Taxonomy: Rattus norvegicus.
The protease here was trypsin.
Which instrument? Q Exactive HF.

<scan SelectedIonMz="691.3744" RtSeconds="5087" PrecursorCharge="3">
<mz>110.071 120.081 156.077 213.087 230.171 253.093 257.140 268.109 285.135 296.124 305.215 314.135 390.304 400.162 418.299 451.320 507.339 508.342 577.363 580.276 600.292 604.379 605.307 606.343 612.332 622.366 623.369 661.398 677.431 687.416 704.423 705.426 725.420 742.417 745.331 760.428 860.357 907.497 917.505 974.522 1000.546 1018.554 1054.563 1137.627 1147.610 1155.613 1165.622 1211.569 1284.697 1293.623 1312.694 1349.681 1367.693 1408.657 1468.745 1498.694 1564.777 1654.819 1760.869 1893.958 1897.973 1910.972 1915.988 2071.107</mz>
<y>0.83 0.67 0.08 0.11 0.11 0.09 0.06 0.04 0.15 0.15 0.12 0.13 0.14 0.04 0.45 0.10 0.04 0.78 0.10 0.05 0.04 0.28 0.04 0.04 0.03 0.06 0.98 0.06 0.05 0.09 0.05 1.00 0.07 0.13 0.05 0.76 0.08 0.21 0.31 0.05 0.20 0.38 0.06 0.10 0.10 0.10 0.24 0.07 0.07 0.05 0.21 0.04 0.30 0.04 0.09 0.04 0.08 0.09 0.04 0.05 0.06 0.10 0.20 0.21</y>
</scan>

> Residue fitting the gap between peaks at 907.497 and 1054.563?
A difference of 147.066 is observed; it matches phenylalanine (F), residue mass 147.068.

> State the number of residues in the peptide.
Its length is 12 residues.

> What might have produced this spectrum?
1) (tmtpro)-IWTPDTFFHN(deam)GK(tmtpro), 99%

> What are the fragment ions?
imm. H (110.07) | imm. F (120.08) | int PD (213.09) | int HN(deam) (253.09) | int FH-28 (257.14) | int FH (285.14) | int TPD-18 (296.12) | intact tag (305.22) | int TPD (314.14) | a1 (390.30) | int FHN(deam) (400.16) | b1 (418.30) | y1 (451.32) | y2 (508.34) | b2 (604.38) | y3-17 (606.34) | y3 (623.37) | a3 (677.43) | b3-18 (687.42) | b3 (705.43) | y4-18 (742.42) | int PDTFFH (745.33) | y4 (760.43) | y5 (907.50) | b5 (917.51) | b6-18 (1000.55) | b6 (1018.55) | y6 (1054.56) | a7 (1137.63) | b7-18 (1147.61) | y7 (1155.61) | b7 (1165.62) | a8 (1284.70) | b8 (1312.69) | y9-18 (1349.68) | y9 (1367.69) | y10 (1468.75) | b10 (1564.78) | y11 (1654.82)

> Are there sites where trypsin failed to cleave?
No, none.